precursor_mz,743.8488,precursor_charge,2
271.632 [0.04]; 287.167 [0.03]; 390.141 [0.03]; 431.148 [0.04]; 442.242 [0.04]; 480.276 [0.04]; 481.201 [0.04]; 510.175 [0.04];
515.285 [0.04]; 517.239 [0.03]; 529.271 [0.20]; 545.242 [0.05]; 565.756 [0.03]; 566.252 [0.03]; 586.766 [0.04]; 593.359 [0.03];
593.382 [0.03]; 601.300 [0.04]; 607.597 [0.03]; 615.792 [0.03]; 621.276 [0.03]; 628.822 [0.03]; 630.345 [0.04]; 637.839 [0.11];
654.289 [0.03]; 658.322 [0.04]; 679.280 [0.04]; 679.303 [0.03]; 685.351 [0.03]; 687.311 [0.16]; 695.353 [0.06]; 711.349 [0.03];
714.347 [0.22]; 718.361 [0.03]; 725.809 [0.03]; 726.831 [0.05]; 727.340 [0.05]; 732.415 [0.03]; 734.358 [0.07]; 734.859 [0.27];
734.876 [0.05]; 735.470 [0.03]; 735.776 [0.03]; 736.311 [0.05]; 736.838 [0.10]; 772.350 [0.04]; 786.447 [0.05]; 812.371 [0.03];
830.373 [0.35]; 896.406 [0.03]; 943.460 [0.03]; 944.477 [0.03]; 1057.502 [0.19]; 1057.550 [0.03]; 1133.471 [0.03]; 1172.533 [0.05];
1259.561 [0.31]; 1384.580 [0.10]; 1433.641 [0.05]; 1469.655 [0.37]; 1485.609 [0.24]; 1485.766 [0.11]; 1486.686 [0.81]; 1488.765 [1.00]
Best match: LNSDNLDWSSAHK
Chance of being right: 99%
Mods: none
Chemical formula: C63H95N19O23
Calculated mass: 1485.6848 Da
Matched intensity: 41%
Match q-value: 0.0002
Observed mass: 1485.683 Da
Explained peaks: 442.242 = y4, 529.271 = y5, 830.373 = y7, 943.460 = y8, 1057.502 = y9, 1172.533 = y10, 586.766 = y10^2, 1259.561 = y11, 687.311 = y12^2, 772.350 = b7, 812.371 = y7-18, 621.276 = y11-18^2, 287.167 = a3, 734.859 = p-18^2, 1486.686 = p, 431.148 = int NSDN

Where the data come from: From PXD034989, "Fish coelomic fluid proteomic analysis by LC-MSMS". The study characterises the proteome of rainbow trout coelomic fluid and looks for proteins that explain why salmonid eggs stay viable after ovulation. Coelomic fluid from three salmonid species was compared with ovarian fluid from non-salmonid fishes. Rainbow trout coelomic fluid was also fractionated by gel filtration and anion exchange, and the fractions that preserved egg viability were analysed. Peptides were generated by digestion with trypsin. Spectra from timsTOF Pro.